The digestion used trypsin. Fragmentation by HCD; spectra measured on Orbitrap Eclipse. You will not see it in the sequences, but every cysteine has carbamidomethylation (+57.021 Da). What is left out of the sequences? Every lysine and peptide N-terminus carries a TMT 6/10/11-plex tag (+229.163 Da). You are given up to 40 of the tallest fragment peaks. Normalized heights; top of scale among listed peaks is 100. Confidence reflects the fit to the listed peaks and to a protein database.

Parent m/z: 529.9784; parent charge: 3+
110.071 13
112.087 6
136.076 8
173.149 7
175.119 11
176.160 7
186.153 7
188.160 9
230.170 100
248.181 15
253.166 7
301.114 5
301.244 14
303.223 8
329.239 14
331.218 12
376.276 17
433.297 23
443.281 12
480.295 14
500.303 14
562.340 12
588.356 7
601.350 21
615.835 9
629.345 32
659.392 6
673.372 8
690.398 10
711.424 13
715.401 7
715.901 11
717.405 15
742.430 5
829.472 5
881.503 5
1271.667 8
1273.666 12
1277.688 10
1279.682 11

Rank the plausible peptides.
VNGELRQEGK
How sure: 99%

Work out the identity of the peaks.
* 376.276 = y1
* 433.297 = y2
* 562.340 = y3
* 690.398 = y4
* 480.295 = y6 2+
* 329.239 = b1
* 443.281 = b2
* 500.303 = b3
* 629.345 = b4
* 742.430 = b5
* 673.372 = y4-NH3
* 829.472 = y5-NH3
* 881.503 = b6-NH3
* 301.244 = a1
* 601.350 = a4
* 301.114 = int(NGE)
* 112.087 = immonium R-NH3
* 230.170 = tag ion